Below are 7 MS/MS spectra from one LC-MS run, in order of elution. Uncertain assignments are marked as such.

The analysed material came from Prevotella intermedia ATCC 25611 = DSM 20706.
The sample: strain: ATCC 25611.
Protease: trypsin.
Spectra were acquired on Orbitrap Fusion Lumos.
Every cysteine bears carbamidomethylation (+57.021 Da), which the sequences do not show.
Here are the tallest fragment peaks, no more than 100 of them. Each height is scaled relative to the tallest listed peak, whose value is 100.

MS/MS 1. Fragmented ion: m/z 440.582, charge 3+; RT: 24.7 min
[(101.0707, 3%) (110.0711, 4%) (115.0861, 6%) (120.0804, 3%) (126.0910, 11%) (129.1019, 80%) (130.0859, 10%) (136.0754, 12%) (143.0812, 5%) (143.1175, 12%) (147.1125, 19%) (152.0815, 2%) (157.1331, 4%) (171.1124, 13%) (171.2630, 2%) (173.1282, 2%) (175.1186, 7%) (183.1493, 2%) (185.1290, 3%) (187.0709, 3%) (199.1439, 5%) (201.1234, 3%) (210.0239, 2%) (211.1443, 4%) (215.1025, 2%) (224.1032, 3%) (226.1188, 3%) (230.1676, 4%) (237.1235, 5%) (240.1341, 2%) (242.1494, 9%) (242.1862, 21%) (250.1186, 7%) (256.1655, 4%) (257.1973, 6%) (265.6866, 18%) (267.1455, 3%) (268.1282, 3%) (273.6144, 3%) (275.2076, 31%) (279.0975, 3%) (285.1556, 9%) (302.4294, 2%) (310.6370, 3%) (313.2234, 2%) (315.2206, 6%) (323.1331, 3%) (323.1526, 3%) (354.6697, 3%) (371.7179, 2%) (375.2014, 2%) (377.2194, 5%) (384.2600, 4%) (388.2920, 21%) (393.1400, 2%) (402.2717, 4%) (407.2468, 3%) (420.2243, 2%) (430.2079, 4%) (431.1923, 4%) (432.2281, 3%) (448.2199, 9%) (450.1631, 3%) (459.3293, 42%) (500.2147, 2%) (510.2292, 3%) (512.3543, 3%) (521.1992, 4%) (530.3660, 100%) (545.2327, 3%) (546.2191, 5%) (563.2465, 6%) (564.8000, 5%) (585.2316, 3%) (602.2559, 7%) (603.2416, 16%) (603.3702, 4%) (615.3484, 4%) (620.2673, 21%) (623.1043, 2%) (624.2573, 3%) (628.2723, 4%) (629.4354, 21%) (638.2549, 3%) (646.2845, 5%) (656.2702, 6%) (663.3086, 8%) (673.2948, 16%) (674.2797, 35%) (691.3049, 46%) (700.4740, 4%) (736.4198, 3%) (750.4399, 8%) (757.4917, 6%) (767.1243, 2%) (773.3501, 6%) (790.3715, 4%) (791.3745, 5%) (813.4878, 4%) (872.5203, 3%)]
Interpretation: [+42.0106]-KNYDGAVAALKK (90%)
Elemental formula: C59H98N16O18 | Bonds covered: 11 of 11
Peak identities:
- y1, 147.1125
- y2, 275.2076
- y3, 388.2920
- y4, 459.3293
- y4++, 230.1676
- y5, 530.3660
- y5++, 265.6866
- y6, 629.4354
- y6++, 315.2206
- y7, 700.4740
- y8, 757.4917
- y9, 872.5203
- b1, 171.1124
- b2, 285.1556
- b2++, 143.0812
- b3, 448.2199
- b4, 563.2465
- b5, 620.2673
- b5++, 310.6370
- b6, 691.3049
- b7, 790.3715
- y1-H2O, 129.1019
- y1-NH3, 130.0859
- y2-H2O, 257.1973
- b2-H2O, 267.1455
- b2-NH3, 268.1282
- b3-H2O, 430.2079
- b3-NH3, 431.1923
- b4-H2O, 545.2327
- b4-NH3, 546.2191
- b4-NH3++, 273.6144
- b5-H2O, 602.2559
- b5-NH3, 603.2416
- b6-H2O, 673.2948
- b6-NH3, 674.2797
- b7-NH3, 773.3501
- a1, 143.1175
- a3, 420.2243
- a6, 663.3086
- int. AL-CO, 157.1331
- int. AL, 185.1290
- int. AVA, 242.1494
- int. LK, 242.1862
- int. AAL, 256.1655
- int. YD, 279.0975
- int. ALK, 313.2234
- int. AALK, 384.2600
- int. NYD, 393.1400
- int. NYDG, 450.1631
- imm(Y), 136.0754

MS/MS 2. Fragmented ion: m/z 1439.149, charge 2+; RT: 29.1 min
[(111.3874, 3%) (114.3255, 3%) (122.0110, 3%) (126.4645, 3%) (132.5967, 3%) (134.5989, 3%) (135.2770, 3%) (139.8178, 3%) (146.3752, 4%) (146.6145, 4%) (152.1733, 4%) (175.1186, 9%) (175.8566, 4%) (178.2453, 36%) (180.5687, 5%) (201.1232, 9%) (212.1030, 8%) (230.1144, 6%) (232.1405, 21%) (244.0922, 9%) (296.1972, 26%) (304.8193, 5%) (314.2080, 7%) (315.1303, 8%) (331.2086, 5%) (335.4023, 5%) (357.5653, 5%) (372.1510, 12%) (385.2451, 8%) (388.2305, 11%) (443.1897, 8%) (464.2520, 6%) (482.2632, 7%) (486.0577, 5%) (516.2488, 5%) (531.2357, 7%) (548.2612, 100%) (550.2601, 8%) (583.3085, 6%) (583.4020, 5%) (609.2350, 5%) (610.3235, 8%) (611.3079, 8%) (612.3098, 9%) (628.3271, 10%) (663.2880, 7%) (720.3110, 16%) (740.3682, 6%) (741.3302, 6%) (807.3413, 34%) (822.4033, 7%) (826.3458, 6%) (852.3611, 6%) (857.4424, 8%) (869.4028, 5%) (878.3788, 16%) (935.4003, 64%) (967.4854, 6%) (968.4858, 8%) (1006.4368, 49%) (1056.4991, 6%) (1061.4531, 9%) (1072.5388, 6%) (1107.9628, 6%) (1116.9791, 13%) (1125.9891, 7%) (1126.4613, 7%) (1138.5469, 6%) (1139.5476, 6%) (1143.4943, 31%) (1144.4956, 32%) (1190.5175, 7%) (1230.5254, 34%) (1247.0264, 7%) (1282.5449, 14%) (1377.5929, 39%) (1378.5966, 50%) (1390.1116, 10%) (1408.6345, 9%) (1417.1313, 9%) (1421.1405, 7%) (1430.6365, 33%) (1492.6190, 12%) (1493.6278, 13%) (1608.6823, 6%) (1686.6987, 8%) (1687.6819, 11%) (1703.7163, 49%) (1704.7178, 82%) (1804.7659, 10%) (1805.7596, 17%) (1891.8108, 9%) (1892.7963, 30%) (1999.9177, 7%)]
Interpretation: VTIANEQMQSAPNN[+0.9840]FSHAGASGDCGVGR as its M+1 isotope (90%)
Elemental formula: C116H182N38O44S2 | Bonds covered: 20 of 27 | Protein: Fimbrillin family protein (PIOMA14_I_0379, A0A0S3UHL0) | Taxon: Prevotella intermedia
Peak identities:
- y1, 175.1186
- y2, 232.1405
- y3, 331.2086
- y4, 388.2305
- y5, 548.2612
- y6, 663.2880
- y7, 720.3110
- y8, 807.3413
- y9, 878.3788
- y10, 935.4003
- y11, 1006.4368
- y12, 1143.4943
- y13, 1230.5254
- y14, 1377.5929
- y15, 1492.6190
- y17, 1703.7163
- y17++, 852.3611
- b2, 201.1232
- b3, 314.2080
- b4, 385.2451
- b6, 628.3271
- y5-NH3, 531.2357
- y12-NH3, 1126.4613
- y17-NH3, 1686.6987
- b3-H2O, 296.1972
- b5-NH3, 482.2632
- b6-H2O, 610.3235
- b6-NH3, 611.3079
- int. PN, 212.1030
- int. NE, 244.0922
- int. ANE, 315.1303
- int. NEQ, 372.1510
- int. ANEQ, 443.1897
- b6-NH3 M+1, 612.3098
- y12 M+1, 1144.4956
- y14 M+1, 1378.5966
- y15 M+1, 1493.6278
- y17 M+1, 1704.7178

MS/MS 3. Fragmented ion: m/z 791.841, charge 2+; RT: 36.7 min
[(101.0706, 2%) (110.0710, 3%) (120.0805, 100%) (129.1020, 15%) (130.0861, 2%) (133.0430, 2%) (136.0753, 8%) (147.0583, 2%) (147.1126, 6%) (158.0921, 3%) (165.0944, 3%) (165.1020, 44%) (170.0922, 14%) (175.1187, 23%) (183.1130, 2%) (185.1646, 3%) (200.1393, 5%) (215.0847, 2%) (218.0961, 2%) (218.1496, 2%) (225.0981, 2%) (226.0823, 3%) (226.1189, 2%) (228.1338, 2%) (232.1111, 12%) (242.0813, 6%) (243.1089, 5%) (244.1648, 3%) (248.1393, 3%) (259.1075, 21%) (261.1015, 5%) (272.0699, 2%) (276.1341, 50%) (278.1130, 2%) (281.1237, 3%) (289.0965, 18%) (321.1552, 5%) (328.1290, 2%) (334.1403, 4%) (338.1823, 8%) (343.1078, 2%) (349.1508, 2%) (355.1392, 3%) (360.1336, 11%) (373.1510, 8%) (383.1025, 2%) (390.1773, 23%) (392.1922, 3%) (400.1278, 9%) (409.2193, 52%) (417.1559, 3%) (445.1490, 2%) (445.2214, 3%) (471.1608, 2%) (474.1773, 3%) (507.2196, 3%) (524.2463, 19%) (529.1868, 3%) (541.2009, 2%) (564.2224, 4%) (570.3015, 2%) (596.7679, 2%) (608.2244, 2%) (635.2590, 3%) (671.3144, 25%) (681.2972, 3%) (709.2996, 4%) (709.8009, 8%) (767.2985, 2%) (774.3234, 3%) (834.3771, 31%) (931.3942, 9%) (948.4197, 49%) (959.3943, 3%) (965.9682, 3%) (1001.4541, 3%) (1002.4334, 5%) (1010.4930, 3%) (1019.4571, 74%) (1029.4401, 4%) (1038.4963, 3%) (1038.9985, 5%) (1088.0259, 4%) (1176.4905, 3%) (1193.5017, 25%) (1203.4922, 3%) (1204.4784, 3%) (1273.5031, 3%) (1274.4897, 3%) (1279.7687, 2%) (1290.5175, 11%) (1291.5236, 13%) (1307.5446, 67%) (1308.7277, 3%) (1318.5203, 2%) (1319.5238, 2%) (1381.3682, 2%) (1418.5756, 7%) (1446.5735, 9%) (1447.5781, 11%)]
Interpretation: unassigned

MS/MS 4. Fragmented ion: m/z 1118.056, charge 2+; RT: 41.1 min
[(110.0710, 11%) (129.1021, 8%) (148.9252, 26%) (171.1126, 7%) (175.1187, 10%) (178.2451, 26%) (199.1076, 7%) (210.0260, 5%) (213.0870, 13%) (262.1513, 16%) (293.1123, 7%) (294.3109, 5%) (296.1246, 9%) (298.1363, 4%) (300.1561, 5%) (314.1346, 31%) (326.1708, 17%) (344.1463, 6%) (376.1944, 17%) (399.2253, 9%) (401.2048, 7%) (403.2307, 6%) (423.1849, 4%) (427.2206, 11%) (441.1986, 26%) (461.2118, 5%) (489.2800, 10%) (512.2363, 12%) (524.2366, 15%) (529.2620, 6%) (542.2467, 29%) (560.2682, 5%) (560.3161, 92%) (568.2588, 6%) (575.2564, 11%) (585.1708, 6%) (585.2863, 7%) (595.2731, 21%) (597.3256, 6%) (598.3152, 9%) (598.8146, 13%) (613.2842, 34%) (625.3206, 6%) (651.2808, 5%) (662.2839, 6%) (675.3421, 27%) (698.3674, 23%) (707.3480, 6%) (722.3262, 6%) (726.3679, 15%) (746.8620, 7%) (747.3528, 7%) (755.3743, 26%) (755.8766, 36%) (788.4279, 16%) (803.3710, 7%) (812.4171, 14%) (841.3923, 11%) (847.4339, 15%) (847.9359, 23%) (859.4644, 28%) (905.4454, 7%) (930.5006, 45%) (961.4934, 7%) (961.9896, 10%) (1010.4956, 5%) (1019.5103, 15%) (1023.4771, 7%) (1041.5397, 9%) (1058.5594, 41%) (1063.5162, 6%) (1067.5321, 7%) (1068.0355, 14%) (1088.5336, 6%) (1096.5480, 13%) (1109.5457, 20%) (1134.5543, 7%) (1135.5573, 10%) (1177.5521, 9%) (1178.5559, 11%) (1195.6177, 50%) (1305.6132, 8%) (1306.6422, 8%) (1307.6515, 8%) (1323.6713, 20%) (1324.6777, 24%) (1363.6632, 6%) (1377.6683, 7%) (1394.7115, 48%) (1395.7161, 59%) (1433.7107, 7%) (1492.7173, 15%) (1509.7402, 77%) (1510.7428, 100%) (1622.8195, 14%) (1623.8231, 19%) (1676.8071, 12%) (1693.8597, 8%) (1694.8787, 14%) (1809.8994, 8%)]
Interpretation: TPDLDAIN[+0.9840]AQHQAALDALNSR (98%)
Elemental formula: C93H151N29O35 | Bonds covered: 20 of 20
Peak identities:
- y1, 175.1187
- y2, 262.1513
- y3, 376.1944
- y4, 489.2800
- y5, 560.3161
- y6, 675.3421
- y7, 788.4279
- y8, 859.4644
- y9, 930.5006
- y10, 1058.5594
- y11, 1195.6177
- y11++, 598.3152
- y12, 1323.6713
- y13, 1394.7115
- y14, 1509.7402
- y14++, 755.3743
- y15, 1622.8195
- y16, 1693.8597
- y16++, 847.4339
- y18++, 961.4934
- y20++, 1067.5321
- b2, 199.1076
- b3, 314.1346
- b4, 427.2206
- b5, 542.2467
- b6, 613.2842
- b7, 726.3679
- b8, 841.3923
- b11, 1177.5521
- b12, 1305.6132
- y10-NH3, 1041.5397
- y12-NH3, 1306.6422
- y14-NH3, 1492.7173
- y14-NH3++, 746.8620
- y19-NH3++, 1010.4956
- b3-H2O, 296.1246
- b5-H2O, 524.2366
- b6-H2O, 595.2731
- a2, 171.1126
- a4, 399.2253
- a6, 585.2863
- p-NH3++, 1109.5457
- int. PD, 213.0870
- int. LDA, 300.1561
- int. PDL, 326.1708
- int. DLD, 344.1463
- int. PDLD, 441.1986
- int. PDLDA, 512.2363
- int. PDLDAI, 625.3206
- imm(H), 110.0710
- y11++ M+1, 598.8146
- y14++ M+1, 755.8766
- y16++ M+1, 847.9359
- y18++ M+1, 961.9896
- y20++ M+1, 1068.0355
- b11 M+1, 1178.5559
- y12-NH3 M+1, 1307.6515
- y12 M+1, 1324.6777
- y13 M+1, 1395.7161
- y14 M+1, 1510.7428
- y15 M+1, 1623.8231

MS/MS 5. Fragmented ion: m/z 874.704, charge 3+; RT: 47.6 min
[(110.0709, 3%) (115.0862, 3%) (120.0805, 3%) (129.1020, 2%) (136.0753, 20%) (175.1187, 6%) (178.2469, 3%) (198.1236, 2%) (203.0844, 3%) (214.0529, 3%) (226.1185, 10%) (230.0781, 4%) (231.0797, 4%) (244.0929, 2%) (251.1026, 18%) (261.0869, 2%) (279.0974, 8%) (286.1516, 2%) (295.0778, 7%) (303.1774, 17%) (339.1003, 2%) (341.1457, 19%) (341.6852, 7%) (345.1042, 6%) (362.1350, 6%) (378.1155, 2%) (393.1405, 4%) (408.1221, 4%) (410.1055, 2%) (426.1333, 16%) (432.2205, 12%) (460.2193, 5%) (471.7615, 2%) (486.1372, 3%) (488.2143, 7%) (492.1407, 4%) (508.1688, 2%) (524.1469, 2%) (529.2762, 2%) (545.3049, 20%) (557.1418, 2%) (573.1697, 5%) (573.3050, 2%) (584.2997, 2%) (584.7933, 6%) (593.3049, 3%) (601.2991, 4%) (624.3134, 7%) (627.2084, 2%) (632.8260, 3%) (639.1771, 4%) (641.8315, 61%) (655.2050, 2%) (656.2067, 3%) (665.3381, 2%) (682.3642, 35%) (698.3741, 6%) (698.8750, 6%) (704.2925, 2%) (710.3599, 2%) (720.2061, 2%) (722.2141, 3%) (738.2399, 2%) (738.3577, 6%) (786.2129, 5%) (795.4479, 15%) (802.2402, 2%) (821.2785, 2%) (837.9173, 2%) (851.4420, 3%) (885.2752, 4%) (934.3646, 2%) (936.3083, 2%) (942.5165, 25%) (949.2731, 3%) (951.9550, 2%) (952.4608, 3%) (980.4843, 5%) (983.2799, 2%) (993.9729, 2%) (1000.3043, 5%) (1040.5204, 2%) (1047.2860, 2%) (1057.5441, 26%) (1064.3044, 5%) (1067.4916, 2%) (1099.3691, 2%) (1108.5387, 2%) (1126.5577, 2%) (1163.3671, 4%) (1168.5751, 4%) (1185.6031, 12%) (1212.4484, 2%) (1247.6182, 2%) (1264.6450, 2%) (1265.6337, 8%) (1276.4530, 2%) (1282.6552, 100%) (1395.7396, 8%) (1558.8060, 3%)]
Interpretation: DYM[+15.9949]MM[+31.9898]DNDYLPQDFLHLEQR (60%); alternatively DYM[+15.9949]M[+31.9898]MDNDYLPQDFLHLEQR (25%)
The site of the modification is ambiguous.
Peak identities for the first candidate:
- y1, 175.1187
- y2, 303.1774
- y3, 432.2205
- y4, 545.3049
- y5, 682.3642
- y5++, 341.6852
- y6, 795.4479
- y7, 942.5165
- y7++, 471.7615
- y8, 1057.5441
- y8++, 529.2762
- y9, 1185.6031
- y9++, 593.3049
- y10, 1282.6552
- y10++, 641.8315
- y11, 1395.7396
- y11++, 698.3741
- y12, 1558.8060
- y15++, 951.9550
- b2, 279.0974
- b3, 426.1333
- b5, 720.2061
- b7, 949.2731
- b8, 1064.3044
- y2-NH3, 286.1516
- y5-NH3, 665.3381
- y8-NH3, 1040.5204
- y9-NH3, 1168.5751
- y9-H2O++, 584.2997
- y9-NH3++, 584.7933
- y10-H2O, 1264.6450
- y10-NH3, 1265.6337
- y10-H2O++, 632.8260
- b2-H2O, 261.0869
- b3-CH4SO, 362.1350
- b3-H2O, 408.1221
- b5-CH4SO, 656.2067
- b7-CH4SO, 885.2752
- b8-CH4SO, 1000.3043
- b9-CH4SO, 1163.3671
- b10-CH4SO, 1276.4530
- a2, 251.1026
- int. PQ-CO, 198.1236
- int. PQ, 226.1185
- int. DN, 230.0781
- int. QD, 244.0929
- int. MM[+31.9898], 295.0778
- int. PQD, 341.1457
- int. DND, 345.1042
- int. NDY, 393.1405
- int. MM[+31.9898]D, 410.1055
- int. PQDF, 488.2143
- int. DNDY, 508.1688
- int. MM[+31.9898]DN, 524.1469
- int. M[+15.9949]MM[+31.9898]D, 557.1418
- int. PQDFL, 601.2991
- int. PQDFLH, 738.3577
- imm(H), 110.0709
- imm(F), 120.0805
- imm(Y), 136.0753
- y11++ M+1, 698.8750
- y15++ M+1, 952.4608

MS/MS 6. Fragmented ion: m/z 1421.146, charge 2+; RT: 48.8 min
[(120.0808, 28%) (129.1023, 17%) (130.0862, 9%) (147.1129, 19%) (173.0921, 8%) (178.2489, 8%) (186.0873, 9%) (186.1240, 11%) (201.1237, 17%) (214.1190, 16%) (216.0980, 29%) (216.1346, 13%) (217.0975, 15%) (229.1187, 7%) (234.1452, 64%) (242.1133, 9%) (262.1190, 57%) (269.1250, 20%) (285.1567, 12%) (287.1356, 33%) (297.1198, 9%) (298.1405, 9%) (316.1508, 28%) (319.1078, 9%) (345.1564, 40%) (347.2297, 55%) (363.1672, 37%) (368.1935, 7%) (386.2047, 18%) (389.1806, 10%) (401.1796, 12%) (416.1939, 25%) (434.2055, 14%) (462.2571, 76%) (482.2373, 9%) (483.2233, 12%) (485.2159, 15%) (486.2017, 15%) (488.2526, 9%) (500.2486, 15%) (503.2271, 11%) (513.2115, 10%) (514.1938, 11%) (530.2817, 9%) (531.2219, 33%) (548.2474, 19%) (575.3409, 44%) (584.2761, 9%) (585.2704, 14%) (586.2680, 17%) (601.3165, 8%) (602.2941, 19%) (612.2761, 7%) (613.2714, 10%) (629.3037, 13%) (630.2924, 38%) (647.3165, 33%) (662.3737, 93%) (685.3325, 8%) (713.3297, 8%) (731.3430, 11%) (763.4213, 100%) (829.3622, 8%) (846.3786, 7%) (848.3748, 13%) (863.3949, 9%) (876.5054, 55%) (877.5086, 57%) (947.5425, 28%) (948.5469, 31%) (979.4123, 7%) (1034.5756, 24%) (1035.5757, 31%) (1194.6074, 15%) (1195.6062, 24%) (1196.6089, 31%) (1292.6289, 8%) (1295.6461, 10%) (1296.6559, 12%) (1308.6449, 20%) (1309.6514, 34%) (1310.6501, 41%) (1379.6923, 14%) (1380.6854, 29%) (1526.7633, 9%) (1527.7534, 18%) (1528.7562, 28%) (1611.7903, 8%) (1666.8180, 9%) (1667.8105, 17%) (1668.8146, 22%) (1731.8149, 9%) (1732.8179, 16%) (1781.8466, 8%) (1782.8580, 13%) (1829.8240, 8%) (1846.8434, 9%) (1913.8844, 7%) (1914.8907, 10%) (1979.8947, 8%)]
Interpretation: FNTANVTDMNGM[+15.9949]FANCSALTSLDLSK as its M+3 isotope (55%); alternatively FNTANVTDM[+15.9949]NGMFANCSALTSLDLSK as its M+3 isotope (40%)
The site of the modification is ambiguous.
Peak identities for the first candidate:
- y1, 147.1129
- y2, 234.1452
- y3, 347.2297
- y4, 462.2571
- y5, 575.3409
- y6, 662.3737
- y7, 763.4213
- y8, 876.5054
- y9, 947.5425
- y10, 1034.5756
- y11, 1194.6074
- y12, 1308.6449
- y13, 1379.6923
- y14, 1526.7633
- b2, 262.1190
- b3, 363.1672
- b4, 434.2055
- b5, 548.2474
- b6, 647.3165
- b8, 863.3949
- y1-H2O, 129.1023
- y1-NH3, 130.0862
- y2-H2O, 216.1346
- y16-CH4SO, 1666.8180
- b3-H2O, 345.1564
- b4-H2O, 416.1939
- b5-NH3, 531.2219
- b6-H2O, 629.3037
- b6-NH3, 630.2924
- b7-NH3, 731.3430
- int. TA, 173.0921
- int. AN, 186.0873
- int. NV-CO, 186.1240
- int. VT, 201.1237
- int. NV, 214.1190
- int. NT, 216.0980
- int. LD, 229.1187
- int. NTA-H2O, 269.1250
- int. ANV, 285.1567
- int. NTA, 287.1356
- int. VTD-H2O, 298.1405
- int. VTD, 316.1508
- int. NGM[+15.9949], 319.1078
- int. TANV, 386.2047
- int. NTAN, 401.1796
- imm(F), 120.0808
- y8 M+1, 877.5086
- y9 M+1, 948.5469
- y10 M+1, 1035.5757
- y11 M+1, 1195.6062
- y11 M+2, 1196.6089
- y12 M+1, 1309.6514
- y12 M+2, 1310.6501
- y13 M+1, 1380.6854
- y16-CH4SO M+1, 1667.8105
- y16-CH4SO M+2, 1668.8146

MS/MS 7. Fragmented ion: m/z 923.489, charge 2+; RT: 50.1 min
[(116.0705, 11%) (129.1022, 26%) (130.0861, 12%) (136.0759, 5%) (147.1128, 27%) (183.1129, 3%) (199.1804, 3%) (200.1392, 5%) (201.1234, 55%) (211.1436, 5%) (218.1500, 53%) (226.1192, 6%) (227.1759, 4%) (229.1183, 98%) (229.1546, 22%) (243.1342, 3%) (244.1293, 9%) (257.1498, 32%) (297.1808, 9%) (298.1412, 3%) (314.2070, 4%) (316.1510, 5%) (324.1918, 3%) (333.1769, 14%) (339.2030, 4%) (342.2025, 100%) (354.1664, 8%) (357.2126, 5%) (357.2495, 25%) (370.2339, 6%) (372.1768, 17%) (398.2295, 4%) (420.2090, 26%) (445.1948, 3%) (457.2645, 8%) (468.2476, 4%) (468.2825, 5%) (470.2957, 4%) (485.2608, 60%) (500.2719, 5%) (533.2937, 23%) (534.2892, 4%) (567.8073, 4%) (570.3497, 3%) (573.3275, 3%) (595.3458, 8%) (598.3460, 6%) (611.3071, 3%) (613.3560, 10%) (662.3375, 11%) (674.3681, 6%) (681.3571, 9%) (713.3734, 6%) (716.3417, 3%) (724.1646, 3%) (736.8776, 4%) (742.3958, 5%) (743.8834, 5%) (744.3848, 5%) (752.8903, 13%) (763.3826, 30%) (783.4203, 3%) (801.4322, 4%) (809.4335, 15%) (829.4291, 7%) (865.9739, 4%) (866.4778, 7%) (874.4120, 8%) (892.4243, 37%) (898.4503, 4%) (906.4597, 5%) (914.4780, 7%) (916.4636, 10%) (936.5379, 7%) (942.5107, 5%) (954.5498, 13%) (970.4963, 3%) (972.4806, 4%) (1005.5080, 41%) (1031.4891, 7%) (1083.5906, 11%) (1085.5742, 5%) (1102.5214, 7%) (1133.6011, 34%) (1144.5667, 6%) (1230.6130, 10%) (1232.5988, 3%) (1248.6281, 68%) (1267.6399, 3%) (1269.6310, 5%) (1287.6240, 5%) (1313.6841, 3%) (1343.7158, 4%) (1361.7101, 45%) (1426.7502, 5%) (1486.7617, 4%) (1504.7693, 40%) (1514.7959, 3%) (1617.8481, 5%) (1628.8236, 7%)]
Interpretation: DLIE[+14.0157]IDKLETELSDAK (90%)
Elemental formula: C80H136N18O31 | Bonds covered: 15 of 15
Peak identities:
- y1, 147.1128
- y2, 218.1500
- y3, 333.1769
- y4, 420.2090
- y5, 533.2937
- y6, 662.3375
- y7, 763.3826
- y8, 892.4243
- y9, 1005.5080
- y10, 1133.6011
- y11, 1248.6281
- y12, 1361.7101
- y12++, 681.3571
- y13, 1504.7693
- y13++, 752.8903
- y14, 1617.8481
- y14++, 809.4335
- y15++, 865.9739
- b2, 229.1183
- b3, 342.2025
- b4, 485.2608
- b5, 598.3460
- b6, 713.3734
- b8, 954.5498
- b9, 1083.5906
- b11, 1313.6841
- b14, 1628.8236
- y1-H2O, 129.1022
- y1-NH3, 130.0861
- y2-H2O, 200.1392
- y3-NH3, 316.1510
- y8-H2O, 874.4120
- y11-H2O, 1230.6130
- y12-H2O, 1343.7158
- y13-H2O, 1486.7617
- y13-H2O++, 743.8834
- b3-H2O, 324.1918
- b8-H2O, 936.5379
- a2, 201.1234
- a3, 314.2070
- a4, 457.2645
- a5, 570.3497
- p-H2O++, 914.4780
- int. LI-CO, 199.1804
- int. LI, 227.1759
- int. IE[+14.0157]-CO, 229.1546
- int. LE, 243.1342
- int. DK, 244.1293
- int. IE[+14.0157], 257.1498
- int. E[+14.0157]ID-H2O, 354.1664
- int. IDK, 357.2126
- int. LIE[+14.0157], 370.2339
- int. E[+14.0157]ID, 372.1768
- int. ELSD, 445.1948
- int. IDKL, 470.2957
- int. E[+14.0157]IDK, 500.2719
- y13-H2O++ M+1, 744.3848
- y15++ M+1, 866.4778